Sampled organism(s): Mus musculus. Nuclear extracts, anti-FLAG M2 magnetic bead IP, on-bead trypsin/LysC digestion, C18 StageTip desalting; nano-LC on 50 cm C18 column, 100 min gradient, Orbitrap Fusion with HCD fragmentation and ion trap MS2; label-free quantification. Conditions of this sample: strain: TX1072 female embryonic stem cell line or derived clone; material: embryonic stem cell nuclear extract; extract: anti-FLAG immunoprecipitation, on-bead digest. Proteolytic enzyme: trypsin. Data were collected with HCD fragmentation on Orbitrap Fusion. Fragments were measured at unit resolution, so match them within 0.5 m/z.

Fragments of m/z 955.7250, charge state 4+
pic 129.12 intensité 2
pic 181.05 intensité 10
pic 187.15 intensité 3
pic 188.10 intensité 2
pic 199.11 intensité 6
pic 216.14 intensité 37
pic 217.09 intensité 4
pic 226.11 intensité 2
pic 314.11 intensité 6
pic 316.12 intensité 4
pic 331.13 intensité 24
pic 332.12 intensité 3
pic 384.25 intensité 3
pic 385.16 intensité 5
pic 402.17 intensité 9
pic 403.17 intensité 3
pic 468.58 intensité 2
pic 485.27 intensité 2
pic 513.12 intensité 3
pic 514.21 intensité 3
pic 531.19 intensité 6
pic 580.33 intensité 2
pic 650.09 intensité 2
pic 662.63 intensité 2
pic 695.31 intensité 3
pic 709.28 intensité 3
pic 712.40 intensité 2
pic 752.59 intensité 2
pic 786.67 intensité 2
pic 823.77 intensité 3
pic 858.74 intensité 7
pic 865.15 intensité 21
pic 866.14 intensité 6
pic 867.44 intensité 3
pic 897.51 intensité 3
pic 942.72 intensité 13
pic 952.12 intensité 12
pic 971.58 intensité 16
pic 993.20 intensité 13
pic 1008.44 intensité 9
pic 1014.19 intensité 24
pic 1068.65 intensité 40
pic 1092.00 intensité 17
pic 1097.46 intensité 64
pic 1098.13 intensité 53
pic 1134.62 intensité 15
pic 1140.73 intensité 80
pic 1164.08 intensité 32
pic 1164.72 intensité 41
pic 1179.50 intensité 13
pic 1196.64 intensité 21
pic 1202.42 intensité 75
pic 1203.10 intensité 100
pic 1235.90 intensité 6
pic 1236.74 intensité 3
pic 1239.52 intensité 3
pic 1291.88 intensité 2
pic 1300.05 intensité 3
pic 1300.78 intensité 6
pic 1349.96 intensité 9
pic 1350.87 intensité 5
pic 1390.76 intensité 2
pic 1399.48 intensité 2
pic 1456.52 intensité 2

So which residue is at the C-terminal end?
K = lysine.

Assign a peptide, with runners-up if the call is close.
SQDAESYQNVVELKEDKKPQNPIQDNLENYRK (99%)

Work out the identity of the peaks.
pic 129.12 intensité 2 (y1-H2O)
pic 181.05 intensité 10 (?)
pic 187.15 intensité 3 (?)
pic 188.10 intensité 2 (?)
pic 199.11 intensité 6 (b2-NH3)
pic 216.14 intensité 37 (b2)
pic 217.09 intensité 4 (?)
pic 226.11 intensité 2 (?)
pic 314.11 intensité 6 (b3-NH3)
pic 316.12 intensité 4 (?)
pic 331.13 intensité 24 (b3)
pic 332.12 intensité 3 (?)
pic 384.25 intensité 3 (b4-H2O)
pic 385.16 intensité 5 (b4-NH3)
pic 402.17 intensité 9 (b4)
pic 403.17 intensité 3 (b4 13C)
pic 468.58 intensité 2 (?)
pic 485.27 intensité 2 (?)
pic 513.12 intensité 3 (b5-H2O)
pic 514.21 intensité 3 (?)
pic 531.19 intensité 6 (b5)
pic 580.33 intensité 2 (y4)
pic 650.09 intensité 2 (?)
pic 662.63 intensité 2 (y16^3)
pic 695.31 intensité 3 (?)
pic 709.28 intensité 3 (y5)
pic 712.40 intensité 2 (?)
pic 752.59 intensité 2 (y12^2)
pic 786.67 intensité 2 (y19^3)
pic 823.77 intensité 3 (?)
pic 858.74 intensité 7 (?)
pic 865.15 intensité 21 (y14^2)
pic 866.14 intensité 6 (?)
pic 867.44 intensité 3 (?)
pic 897.51 intensité 3 (?)
pic 942.72 intensité 13 (?)
pic 952.12 intensité 12 (?)
pic 971.58 intensité 16 (y24^3)
pic 993.20 intensité 13 (y16^2)
pic 1008.44 intensité 9 (?)
pic 1014.19 intensité 24 (y25^3)
pic 1068.65 intensité 40 (y26^3)
pic 1092.00 intensité 17 (?)
pic 1097.46 intensité 64 (y27^3)
pic 1098.13 intensité 53 (?)
pic 1134.62 intensité 15 (y28-H2O^3 or y28-NH3^3)
pic 1140.73 intensité 80 (y28^3)
pic 1164.08 intensité 32 (y29^3)
pic 1164.72 intensité 41 (?)
pic 1179.50 intensité 13 (y9)
pic 1196.64 intensité 21 (y30-H2O^3 or y30-NH3^3)
pic 1202.42 intensité 75 (y30^3)
pic 1203.10 intensité 100 (?)
pic 1235.90 intensité 6 (y20^2)
pic 1236.74 intensité 3 (?)
pic 1239.52 intensité 3 (?)
pic 1291.88 intensité 2 (?)
pic 1300.05 intensité 3 (y21^2)
pic 1300.78 intensité 6 (?)
pic 1349.96 intensité 9 (y22^2)
pic 1350.87 intensité 5 (?)
pic 1390.76 intensité 2 (?)
pic 1399.48 intensité 2 (y23^2)
pic 1456.52 intensité 2 (?)

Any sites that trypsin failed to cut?
Missed cleavages: 3; C-terminal to K14, K17 and R31.

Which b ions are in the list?
b2, b3, b4 and b5.

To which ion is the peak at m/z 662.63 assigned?
m/z 662.63 is y16^3: the last 16 residues (KKPQNPIQDNLENYRK), charge 3+.

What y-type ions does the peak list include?
y4, y5, y9, y12, y14, y16, y19, y20, y21, y22, y23, y24, y25, y26, y27, y28, y29 and y30.